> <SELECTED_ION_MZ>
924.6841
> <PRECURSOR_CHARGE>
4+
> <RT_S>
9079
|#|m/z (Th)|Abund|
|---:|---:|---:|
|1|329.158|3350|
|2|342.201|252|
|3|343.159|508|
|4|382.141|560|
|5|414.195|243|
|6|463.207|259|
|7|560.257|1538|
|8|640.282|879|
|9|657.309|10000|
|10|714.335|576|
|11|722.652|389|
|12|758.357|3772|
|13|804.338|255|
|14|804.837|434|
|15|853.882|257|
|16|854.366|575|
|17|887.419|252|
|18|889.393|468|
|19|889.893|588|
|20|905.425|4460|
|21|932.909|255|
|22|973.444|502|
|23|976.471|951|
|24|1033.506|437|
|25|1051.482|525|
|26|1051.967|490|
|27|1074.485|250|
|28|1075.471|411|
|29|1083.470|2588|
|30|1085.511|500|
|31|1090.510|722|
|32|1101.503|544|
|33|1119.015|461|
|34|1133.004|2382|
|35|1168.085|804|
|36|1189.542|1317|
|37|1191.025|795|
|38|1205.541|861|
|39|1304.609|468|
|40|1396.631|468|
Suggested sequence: M[+15.9949]SFASNLNHYGMTHVASVSDVLLDNAFTPPC[+57.0215]QR (moderate) or MSFASNLNHYGM[+15.9949]THVASVSDVLLDNAFTPPC[+57.0215]QR (very low)
Protein match: Acetyl-CoA carboxylase 1 (Acaca, Q5SWU9)
Position in protein: 1199-1231
Taxon: Mus musculus
Precursor neutral mass: 3694.707 Da
Labelled peaks, taking the likeliest candidate: 329.158: y5²⁺, 342.201: internal-LLD, 343.159: internal-LDN, 382.141: b3, 414.195: internal-LDNA, 463.207: y3, 560.257: y4, 640.282: y5-NH3, 657.309: y5, 722.652: b20³⁺, 758.357: y6, 804.338: b14²⁺, 804.837: b14²⁺ 13C, 853.882: b15²⁺, 887.419: y7-H2O, 889.393: b16²⁺, 889.893: b16²⁺ 13C, 905.425: y7, 932.909: b17²⁺, 973.444: b18-H2O²⁺, 976.471: y8, 1083.470: b20²⁺, 1090.510: y9, 1133.004: b21²⁺, 1189.542: b22²⁺, 1205.541: y10

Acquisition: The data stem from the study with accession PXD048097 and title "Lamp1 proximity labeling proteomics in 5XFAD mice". Biological source: Mus musculus. Experimental condition: treatment: proximity labeling with Lamp1 bait. The peptides result from digestion with trypsin. The measurements used Q Exactive as the mass spectrometer and HCD for fragmentation.